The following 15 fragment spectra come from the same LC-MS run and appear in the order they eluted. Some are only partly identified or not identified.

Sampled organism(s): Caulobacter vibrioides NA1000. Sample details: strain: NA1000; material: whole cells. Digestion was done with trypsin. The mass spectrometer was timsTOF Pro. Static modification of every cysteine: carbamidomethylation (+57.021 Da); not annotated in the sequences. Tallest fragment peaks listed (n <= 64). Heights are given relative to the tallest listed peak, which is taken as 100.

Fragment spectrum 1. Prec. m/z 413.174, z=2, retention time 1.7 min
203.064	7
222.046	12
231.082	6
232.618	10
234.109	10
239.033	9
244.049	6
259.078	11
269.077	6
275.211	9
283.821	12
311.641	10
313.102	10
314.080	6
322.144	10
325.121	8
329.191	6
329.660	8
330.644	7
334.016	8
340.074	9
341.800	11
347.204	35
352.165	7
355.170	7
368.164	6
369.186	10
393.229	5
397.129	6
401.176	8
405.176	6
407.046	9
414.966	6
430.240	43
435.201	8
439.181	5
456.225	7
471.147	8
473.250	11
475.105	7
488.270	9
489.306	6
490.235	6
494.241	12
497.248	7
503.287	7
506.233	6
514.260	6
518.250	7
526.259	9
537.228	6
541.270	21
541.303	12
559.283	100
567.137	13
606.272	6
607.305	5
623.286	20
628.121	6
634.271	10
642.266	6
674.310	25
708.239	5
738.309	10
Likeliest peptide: SDEM(+15.99)TAR, 90%
Modifications: oxidation on M4
Formula: C30H52N10O15S
Monoisotopic mass: 824.3334 Da
Intensity explained: 37%
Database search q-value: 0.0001
Protein match: Chaperone protein ClpB (clpB, Q9A9T4)
Taxon: Caulobacter vibrioides
Observed mass: 824.333 Da
Explained peaks: 203.064 [b2] | 329.191 [y3-H2O] | 347.204 [y3] | 430.240 [y4-CH4SO] | 494.241 [y4] | 559.283 [y5-CH4SO] | 623.286 [y5] | 674.310 [y6-CH4SO] | 738.309 [y6]

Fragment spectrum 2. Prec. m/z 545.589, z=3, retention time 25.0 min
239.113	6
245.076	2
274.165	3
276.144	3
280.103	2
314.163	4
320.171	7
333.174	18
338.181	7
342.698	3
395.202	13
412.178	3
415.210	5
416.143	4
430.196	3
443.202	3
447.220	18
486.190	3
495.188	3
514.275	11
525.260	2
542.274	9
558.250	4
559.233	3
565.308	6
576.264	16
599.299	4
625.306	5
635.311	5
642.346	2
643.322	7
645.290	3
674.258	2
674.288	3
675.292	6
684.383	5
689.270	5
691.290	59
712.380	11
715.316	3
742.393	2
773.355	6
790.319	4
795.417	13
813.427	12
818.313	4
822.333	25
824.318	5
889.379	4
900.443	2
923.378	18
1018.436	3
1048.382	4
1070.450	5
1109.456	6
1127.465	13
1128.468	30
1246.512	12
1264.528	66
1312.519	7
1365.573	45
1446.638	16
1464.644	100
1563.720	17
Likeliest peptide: AVVTHGFTMDENGEK, 99%
Modifications: none
Formula: C69H107N19O25S
Monoisotopic mass: 1633.7406 Da
Intensity explained: 78%
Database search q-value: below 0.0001
Protein match: Isoleucine--tRNA ligase (ileS, Q9AAA5)
Taxon: Caulobacter vibrioides
Observed mass: 1633.745 Da
Explained peaks: 239.113 [int. TH] | 245.076 [int. DE] | 320.171 [int. VTH-H2O] | 333.174 [y3] | 338.181 [int. VTH] | 395.202 [int. VTHG] | 416.143 [int. DENG] | 430.196 [y4-NH3] | 443.202 [int. THGF] | 447.220 [y4] | 495.188 [int. FTMD] | 558.250 [y5-H2O] | 559.233 [y5-NH3] | 565.308 [b6] | 576.264 [y5] | 674.258 [y6-NH3] | 674.288 [y12-H2O++] | 684.383 [a7] | 691.290 [y6] | 712.380 [b7] | 773.355 [y14-H2O++] | 795.417 [b8-H2O] | 813.427 [b8] | 822.333 [y7] | 923.378 [y8] | 1070.450 [y9] | 1109.456 [y10-H2O] | 1127.465 [y10] | 1246.512 [y11-H2O] | 1264.528 [y11] | 1365.573 [y12] | 1446.638 [y13-H2O] | 1464.644 [y13] | 1563.720 [y14]

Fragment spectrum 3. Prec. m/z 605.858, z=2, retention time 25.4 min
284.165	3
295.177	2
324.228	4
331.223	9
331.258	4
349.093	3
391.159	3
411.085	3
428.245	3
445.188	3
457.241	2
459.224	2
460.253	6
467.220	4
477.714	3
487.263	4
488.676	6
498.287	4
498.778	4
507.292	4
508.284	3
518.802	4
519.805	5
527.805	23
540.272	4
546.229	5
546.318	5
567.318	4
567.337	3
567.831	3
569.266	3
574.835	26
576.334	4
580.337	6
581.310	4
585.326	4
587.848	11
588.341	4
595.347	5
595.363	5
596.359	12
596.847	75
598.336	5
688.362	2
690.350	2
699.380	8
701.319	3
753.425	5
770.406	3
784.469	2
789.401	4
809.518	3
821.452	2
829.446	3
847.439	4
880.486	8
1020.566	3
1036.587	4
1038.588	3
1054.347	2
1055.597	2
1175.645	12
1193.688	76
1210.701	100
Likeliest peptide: RPILDLGDRR, 80%
Observed mass: 1209.701 Da
Explained peaks: 324.228 [int. PIL] | 331.223 [y2] | 518.802 [b9++] | 527.805 [y9++] | 595.363 [b5] | 596.847 [precursor-H2O++] | 598.336 [y5-H2O] | 880.486 [b8] | 1036.587 [b9] | 1210.701 [precursor]

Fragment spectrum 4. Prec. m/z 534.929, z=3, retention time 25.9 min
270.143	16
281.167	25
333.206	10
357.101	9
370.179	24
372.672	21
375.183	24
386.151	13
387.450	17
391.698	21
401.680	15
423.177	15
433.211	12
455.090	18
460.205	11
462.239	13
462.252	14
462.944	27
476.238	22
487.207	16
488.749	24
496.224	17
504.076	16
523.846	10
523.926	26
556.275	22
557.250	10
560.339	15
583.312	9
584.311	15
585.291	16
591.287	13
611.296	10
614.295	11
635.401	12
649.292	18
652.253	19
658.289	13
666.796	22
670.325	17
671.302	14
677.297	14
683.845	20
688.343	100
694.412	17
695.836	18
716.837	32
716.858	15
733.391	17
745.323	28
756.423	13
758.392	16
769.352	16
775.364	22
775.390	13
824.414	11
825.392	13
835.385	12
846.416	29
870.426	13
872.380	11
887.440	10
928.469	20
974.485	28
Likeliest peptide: GLTYGHQASPETWR, 99%
Modifications: none
Formula: C71H103N21O22
Monoisotopic mass: 1601.7587 Da
Intensity explained: 28%
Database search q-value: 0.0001
Protein match: LysR-family transcriptional regulator (CCNA_01541, A0A0H3C8B0)
Taxon: Caulobacter vibrioides
Observed mass: 1601.765 Da
Explained peaks: 370.179 [b7-H2O++] | 462.252 [y3] | 556.275 [y9++] | 591.287 [y4] | 611.296 [b6-H2O] | 670.325 [y5-H2O] | 671.302 [y5-NH3] | 688.343 [y5] | 716.837 [y12++] | 775.364 [y6] | 846.416 [y7] | 974.485 [y8]

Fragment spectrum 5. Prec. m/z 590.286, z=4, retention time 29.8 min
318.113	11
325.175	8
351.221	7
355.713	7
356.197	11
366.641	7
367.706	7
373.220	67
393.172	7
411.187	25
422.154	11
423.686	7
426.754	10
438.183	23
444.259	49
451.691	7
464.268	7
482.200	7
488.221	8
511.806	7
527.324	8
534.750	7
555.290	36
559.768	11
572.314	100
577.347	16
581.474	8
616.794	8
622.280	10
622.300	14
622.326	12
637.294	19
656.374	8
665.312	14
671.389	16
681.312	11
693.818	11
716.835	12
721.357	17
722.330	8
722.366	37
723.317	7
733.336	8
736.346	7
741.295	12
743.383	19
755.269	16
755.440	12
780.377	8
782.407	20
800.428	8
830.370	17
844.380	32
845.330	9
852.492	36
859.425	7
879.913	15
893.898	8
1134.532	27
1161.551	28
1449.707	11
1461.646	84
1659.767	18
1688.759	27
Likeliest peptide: GENHALVHWSESGGPEVQAPTR, 90%
Modifications: none
Formula: C101H152N32O34
Monoisotopic mass: 2357.1149 Da
Intensity explained: 45%
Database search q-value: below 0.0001
Protein match: histidine kinase (CCNA_03143, A0A0H3CBI6)
Taxon: Caulobacter vibrioides
Observed mass: 2357.115 Da
Explained peaks: 356.197 [y3-NH3] | 373.220 [y3] | 444.259 [y4] | 555.290 [y5-NH3] | 572.314 [y5] | 622.280 [b11-NH3++] | 622.300 [b6] | 665.312 [b12-H2O++] | 671.389 [y6] | 693.818 [b13-H2O++] | 721.357 [b7] | 722.330 [b14-H2O++] | 782.407 [y7-H2O] | 800.428 [y7] | 844.380 [b16++] | 893.898 [b17++] | 1461.646 [b14]

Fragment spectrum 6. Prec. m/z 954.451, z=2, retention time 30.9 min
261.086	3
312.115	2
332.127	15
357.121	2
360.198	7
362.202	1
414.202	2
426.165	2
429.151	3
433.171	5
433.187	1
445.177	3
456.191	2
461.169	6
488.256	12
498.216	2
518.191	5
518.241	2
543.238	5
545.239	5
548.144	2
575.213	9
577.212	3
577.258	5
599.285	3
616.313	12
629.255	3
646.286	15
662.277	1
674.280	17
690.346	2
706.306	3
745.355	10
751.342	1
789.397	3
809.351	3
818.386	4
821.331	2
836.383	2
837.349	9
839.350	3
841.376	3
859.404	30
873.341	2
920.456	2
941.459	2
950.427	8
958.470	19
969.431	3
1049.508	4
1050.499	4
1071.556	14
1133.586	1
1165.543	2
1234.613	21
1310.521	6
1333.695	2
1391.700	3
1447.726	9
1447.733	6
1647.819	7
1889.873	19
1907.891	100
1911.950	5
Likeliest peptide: MEAEGGVYLVNEQQNAR, 99%
Modifications: none
Formula: C79H126N24O29S
Monoisotopic mass: 1906.8843 Da
Intensity explained: 73%
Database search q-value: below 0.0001
Protein match: OstA-like protein (CCNA_03715, A0A0H3CDU2)
Taxon: Caulobacter vibrioides
Observed mass: 1906.887 Da
Explained peaks: 261.086 [b2] | 332.127 [b3] | 360.198 [y3] | 461.169 [b4] | 488.256 [y4] | 518.191 [b5] | 575.213 [b6] | 599.285 [y5-NH3] | 616.313 [y5] | 646.286 [a7] | 674.280 [b7] | 745.355 [y6] | 809.351 [a8] | 837.349 [b8] | 859.404 [y7] | 950.427 [b9] | 958.470 [y8] | 1049.508 [b10] | 1071.556 [y9] | 1234.613 [y10] | 1333.695 [y11] | 1447.726 [y13] | 1647.819 [y15] | 1907.891 [precursor]

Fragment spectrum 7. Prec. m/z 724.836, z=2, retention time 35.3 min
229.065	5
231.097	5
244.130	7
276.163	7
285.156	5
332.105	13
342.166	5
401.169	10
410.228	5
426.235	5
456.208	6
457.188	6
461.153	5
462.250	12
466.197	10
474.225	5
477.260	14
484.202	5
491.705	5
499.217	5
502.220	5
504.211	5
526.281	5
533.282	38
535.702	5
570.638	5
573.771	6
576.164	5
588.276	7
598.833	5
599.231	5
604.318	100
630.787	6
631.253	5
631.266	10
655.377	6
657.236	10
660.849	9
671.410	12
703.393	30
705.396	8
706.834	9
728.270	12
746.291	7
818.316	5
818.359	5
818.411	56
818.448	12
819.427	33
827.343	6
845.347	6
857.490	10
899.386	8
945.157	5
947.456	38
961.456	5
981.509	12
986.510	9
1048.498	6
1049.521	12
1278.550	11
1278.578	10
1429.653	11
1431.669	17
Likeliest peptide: GLDDTEDVAAWTR, 99%
Modifications: none
Formula: C61H93N17O24
Monoisotopic mass: 1447.6579 Da
Intensity explained: 53%
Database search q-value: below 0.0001
Protein match: Multidrug resistance ABC transporter, ATP-binding and permease components (CCNA_03533, A0A0H3CF72)
Taxon: Caulobacter vibrioides
Observed mass: 1447.657 Da
Explained peaks: 231.097 [int. TE] | 276.163 [y2] | 401.169 [b4] | 461.153 [int. DDTE] | 462.250 [y3] | 474.225 [y8++] | 484.202 [b5-H2O] | 502.220 [b5] | 533.282 [y4] | 604.318 [y5] | 630.787 [y11-H2O++] | 631.253 [b6] | 631.266 [y11-NH3++] | 703.393 [y6] | 728.270 [b7-H2O] | 746.291 [b7] | 818.411 [y7] | 827.343 [b8-H2O] | 845.347 [b8] | 947.456 [y8] | 1048.498 [y9] | 1278.550 [y11]

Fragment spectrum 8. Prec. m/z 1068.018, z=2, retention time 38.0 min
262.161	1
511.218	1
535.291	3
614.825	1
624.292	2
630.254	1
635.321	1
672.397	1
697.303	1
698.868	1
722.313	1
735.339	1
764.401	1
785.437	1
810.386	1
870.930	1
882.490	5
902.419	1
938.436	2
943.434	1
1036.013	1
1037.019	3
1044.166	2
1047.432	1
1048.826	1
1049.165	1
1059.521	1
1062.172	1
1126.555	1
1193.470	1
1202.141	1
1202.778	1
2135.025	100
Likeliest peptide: LFAYEWAEGGEPHIM(+15.99)AVAK, 90%
Modifications: oxidation on M15
Formula: C99H143N23O28S
Monoisotopic mass: 2134.0194 Da
Intensity explained: 78%
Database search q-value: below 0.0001
Protein match: Acetylornithine aminotransferase 2 (argD2, Q9A652)
Taxon: Caulobacter vibrioides
Observed mass: 2134.021 Da
Explained peaks: 535.291 [y5] | 735.339 [b13-H2O++] | 785.437 [y7] | 810.386 [b6] | 882.490 [y8] | 902.419 [y16++] | 1036.013 [precursor-CH4SO++] | 2135.025 [precursor]

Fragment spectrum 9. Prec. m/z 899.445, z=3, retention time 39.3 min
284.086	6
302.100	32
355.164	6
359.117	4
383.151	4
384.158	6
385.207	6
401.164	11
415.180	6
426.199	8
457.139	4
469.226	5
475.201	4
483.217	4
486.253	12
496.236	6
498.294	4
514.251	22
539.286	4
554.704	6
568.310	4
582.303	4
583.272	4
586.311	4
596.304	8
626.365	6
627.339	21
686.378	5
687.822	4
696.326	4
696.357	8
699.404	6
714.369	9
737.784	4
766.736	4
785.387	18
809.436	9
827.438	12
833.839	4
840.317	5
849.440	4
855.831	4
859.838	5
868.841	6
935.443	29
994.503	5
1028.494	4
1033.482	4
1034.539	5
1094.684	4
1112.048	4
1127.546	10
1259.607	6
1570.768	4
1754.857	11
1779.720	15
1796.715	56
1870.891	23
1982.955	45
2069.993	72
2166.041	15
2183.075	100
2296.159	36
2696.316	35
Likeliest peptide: EGDVILSIDGQPVNDEGGGAFAIGTHK, 90%
Modifications: none
Formula: C116H182N32O42
Monoisotopic mass: 2695.3089 Da
Intensity explained: 68%
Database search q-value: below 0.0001
Protein match: DegP/HtrA-family serine protease (CCNA_01341, A0A0H3C696)
Taxon: Caulobacter vibrioides
Observed mass: 2695.313 Da
Explained peaks: 284.086 [b3-H2O] | 302.100 [b3] | 359.117 [int. NDE] | 383.151 [b4-H2O] | 385.207 [int. GDVI] | 401.164 [b4] | 426.199 [int. PVND] | 486.253 [a5] | 496.236 [b5-H2O] | 514.251 [b5] | 626.365 [y6] | 627.339 [b6] | 686.378 [a7] | 696.357 [b7-H2O] | 714.369 [b7] | 785.387 [y16++] | 809.436 [b8-H2O] | 935.443 [y19++] | 1127.546 [b11] | 1259.607 [y13] | 1754.857 [y18] | 1982.955 [y20] | 2069.993 [y21] | 2166.041 [y22-NH3] | 2183.075 [y22] | 2296.159 [y23] | 2696.316 [precursor]

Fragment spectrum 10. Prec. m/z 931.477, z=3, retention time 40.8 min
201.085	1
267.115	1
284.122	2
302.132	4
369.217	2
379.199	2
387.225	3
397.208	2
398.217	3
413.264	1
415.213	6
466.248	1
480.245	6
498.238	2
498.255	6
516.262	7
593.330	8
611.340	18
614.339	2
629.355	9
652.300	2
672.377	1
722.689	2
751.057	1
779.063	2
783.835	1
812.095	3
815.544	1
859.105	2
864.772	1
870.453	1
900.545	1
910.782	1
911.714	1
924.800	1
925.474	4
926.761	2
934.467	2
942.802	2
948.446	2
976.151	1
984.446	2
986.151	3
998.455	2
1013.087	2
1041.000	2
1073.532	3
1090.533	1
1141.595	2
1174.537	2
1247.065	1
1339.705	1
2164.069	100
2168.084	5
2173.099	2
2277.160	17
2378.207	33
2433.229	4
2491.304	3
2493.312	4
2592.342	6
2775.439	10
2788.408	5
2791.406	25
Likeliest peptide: EATITLPETVRPALGSSAQAFGFEGDK, 90%
Modifications: none
Formula: C123H194N32O42
Monoisotopic mass: 2791.4028 Da
Intensity explained: 64%
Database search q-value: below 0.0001
Protein match: Periplasmic multidrug efflux lipoprotein (CCNA_01865, A0A0H3C8Z7)
Taxon: Caulobacter vibrioides
Observed mass: 2791.409 Da
Explained peaks: 201.085 [b2] | 284.122 [b3-H2O] | 302.132 [b3] | 387.225 [a4] | 397.208 [b4-H2O] | 415.213 [b4] | 498.255 [b5-H2O] | 516.262 [b5] | 611.340 [b6-H2O] | 629.355 [b6] | 652.300 [y6] | 925.474 [precursor-H2O+++] | 998.455 [y9] | 1073.532 [y21-H2O++] | 2164.069 [y21] | 2277.160 [y22] | 2378.207 [y23] | 2491.304 [y24] | 2592.342 [y25]

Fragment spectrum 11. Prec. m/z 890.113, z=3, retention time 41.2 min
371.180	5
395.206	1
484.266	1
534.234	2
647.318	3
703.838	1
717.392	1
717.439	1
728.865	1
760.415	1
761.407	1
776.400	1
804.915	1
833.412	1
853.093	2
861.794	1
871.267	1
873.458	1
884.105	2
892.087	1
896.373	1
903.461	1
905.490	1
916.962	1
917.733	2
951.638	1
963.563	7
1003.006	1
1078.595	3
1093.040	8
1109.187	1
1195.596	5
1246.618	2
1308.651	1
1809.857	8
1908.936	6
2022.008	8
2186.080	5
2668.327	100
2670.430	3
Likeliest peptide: LPCLYLVDSGGANLPHQAEVFPDR, 90%
Modifications: only the fixed ones
Formula: C119H182N32O36S
Monoisotopic mass: 2667.3115 Da
Intensity explained: 77%
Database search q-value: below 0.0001
Protein match: Methylcrotonyl-CoA carboxylase carboxyl transferase subunit (CCNA_02252, A0A0H3CBL1)
Taxon: Caulobacter vibrioides
Observed mass: 2667.317 Da
Explained peaks: 371.180 [b3] | 484.266 [b4] | 647.318 [b5] | 760.415 [b6] | 833.412 [y7] | 884.105 [precursor-H2O+++] | 1003.006 [y19-NH3++] | 1093.040 [y20++] | 1195.596 [y10] | 1246.618 [b12] | 1308.651 [y11] | 1809.857 [y17] | 1908.936 [y18] | 2022.008 [y19] | 2668.327 [precursor]

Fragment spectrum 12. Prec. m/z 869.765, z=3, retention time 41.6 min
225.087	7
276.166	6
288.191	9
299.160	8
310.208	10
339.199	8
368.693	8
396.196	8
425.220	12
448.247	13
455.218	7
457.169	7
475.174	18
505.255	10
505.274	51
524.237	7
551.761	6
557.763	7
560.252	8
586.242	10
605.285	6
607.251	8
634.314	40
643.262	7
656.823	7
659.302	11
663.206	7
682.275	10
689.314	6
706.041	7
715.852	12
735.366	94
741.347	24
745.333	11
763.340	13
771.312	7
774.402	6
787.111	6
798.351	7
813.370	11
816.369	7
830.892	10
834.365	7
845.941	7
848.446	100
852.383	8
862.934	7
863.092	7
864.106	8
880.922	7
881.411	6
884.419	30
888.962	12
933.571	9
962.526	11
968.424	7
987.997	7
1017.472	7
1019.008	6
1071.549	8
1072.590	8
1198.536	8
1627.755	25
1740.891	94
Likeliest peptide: GGASSDPAGLAGTSSLTSELLTEGTATR, 90%
Modifications: none
Formula: C106H179N31O45
Monoisotopic mass: 2606.2671 Da
Intensity explained: 45%
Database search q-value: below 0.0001
Protein match: Peptidase, M16 family (CCNA_03699, A0A0H3CC94)
Taxon: Caulobacter vibrioides
Observed mass: 2606.273 Da
Explained peaks: 276.166 [y2] | 339.199 [int. PAGL] | 448.247 [y4] | 457.169 [b6-H2O] | 475.174 [b6] | 505.274 [y5] | 634.314 [y6] | 643.262 [b8] | 682.275 [b9-H2O] | 735.366 [y7] | 774.402 [y15-H2O++] | 813.370 [b10] | 848.446 [y8] | 884.419 [b11] | 888.962 [y18-H2O++] | 1198.536 [b15-H2O]

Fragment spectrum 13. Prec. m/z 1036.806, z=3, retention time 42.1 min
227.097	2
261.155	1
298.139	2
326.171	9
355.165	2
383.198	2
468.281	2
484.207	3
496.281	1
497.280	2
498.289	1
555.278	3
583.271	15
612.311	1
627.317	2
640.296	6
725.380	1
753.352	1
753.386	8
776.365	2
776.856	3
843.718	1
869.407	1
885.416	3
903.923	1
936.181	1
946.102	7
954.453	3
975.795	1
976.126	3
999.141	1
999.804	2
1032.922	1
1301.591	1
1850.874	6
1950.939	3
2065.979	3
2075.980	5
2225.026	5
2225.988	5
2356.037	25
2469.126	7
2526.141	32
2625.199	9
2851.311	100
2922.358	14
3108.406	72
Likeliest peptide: DAAPEVGIMCDVALDPFTDHGHDGVVEGGK, 90%
Modifications: only the fixed ones
Formula: C132H202N36O47S2
Monoisotopic mass: 3107.3965 Da
Intensity explained: 87%
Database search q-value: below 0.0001
Protein match: Delta-aminolevulinic acid dehydratase (CCNA_01409, A0A0H3C809)
Taxon: Caulobacter vibrioides
Observed mass: 3107.396 Da
Explained peaks: 261.155 [y3] | 298.139 [int. APE] | 326.171 [int. PEV] | 355.165 [b4] | 484.207 [b5] | 496.281 [int. PEVGI] | 555.278 [a6] | 583.271 [b6] | 627.317 [int. PEVGIM] | 640.296 [b7] | 725.380 [a8] | 753.386 [b8] | 776.365 [y15++] | 954.453 [y10] | 1301.591 [b25-H2O++] | 1850.874 [y18] | 2225.026 [y21] | 2356.037 [y22] | 2469.126 [y23] | 2526.141 [y24] | 2625.199 [y25] | 2851.311 [y27] | 2922.358 [y28] | 3108.406 [precursor]

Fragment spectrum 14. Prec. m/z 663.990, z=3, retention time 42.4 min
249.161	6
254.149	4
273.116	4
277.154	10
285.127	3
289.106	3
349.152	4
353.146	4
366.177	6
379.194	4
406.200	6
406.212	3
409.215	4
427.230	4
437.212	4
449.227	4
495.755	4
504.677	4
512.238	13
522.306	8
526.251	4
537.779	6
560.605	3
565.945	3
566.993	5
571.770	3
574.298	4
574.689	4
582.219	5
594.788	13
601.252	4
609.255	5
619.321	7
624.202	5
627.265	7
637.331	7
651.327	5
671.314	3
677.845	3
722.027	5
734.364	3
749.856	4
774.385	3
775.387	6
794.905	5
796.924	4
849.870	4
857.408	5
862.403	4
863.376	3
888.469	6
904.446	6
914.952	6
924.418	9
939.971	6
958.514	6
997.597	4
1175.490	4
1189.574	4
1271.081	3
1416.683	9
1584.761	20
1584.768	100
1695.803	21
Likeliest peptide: YLEPADIDDALHDIYAR, 99%
Modifications: none
Formula: C89H132N22O30
Monoisotopic mass: 1988.9480 Da
Intensity explained: 55%
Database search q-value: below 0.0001
Protein match: RpoE-family sigma factor (CCNA_00596, A0A0H3C440)
Taxon: Caulobacter vibrioides
Observed mass: 1988.948 Da
Explained peaks: 249.161 [a2] | 277.154 [b2] | 366.177 [int. LHD] | 406.200 [b3] | 409.215 [y3] | 437.212 [int. DALH] | 512.238 [int. PADID] | 522.306 [y4] | 574.298 [b5] | 594.788 [y10++] | 619.321 [y5-H2O] | 627.265 [int. PADIDD] | 637.331 [y5] | 651.327 [y11++] | 671.314 [b6-H2O] | 774.385 [y6] | 857.408 [y15++] | 958.514 [y8] | 1416.683 [y12] | 1584.768 [y14] | 1695.803 [y15-H2O]

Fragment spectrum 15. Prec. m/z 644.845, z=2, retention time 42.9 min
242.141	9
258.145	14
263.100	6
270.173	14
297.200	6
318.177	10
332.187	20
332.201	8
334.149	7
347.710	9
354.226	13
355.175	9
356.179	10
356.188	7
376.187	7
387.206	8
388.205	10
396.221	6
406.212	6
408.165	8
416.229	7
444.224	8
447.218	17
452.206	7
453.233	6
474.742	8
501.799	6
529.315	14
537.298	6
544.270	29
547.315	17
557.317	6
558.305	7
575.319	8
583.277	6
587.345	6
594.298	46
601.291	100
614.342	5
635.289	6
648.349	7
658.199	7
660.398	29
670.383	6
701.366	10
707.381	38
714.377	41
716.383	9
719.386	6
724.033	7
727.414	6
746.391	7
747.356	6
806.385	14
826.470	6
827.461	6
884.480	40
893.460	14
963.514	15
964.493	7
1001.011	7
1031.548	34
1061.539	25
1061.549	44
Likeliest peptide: NLPAWLGGFGTR, 90%
Modifications: none
Formula: C60H89N17O15
Monoisotopic mass: 1287.6724 Da
Intensity explained: 17%
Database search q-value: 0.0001
Protein match: TonB-dependent receptor (CCNA_01047, A0A0H3C715)
Taxon: Caulobacter vibrioides
Observed mass: 1287.675 Da
Explained peaks: 396.221 [b4] | 594.298 [y6] | 707.381 [y7] | 893.460 [y8] | 964.493 [y9] | 1061.549 [y10]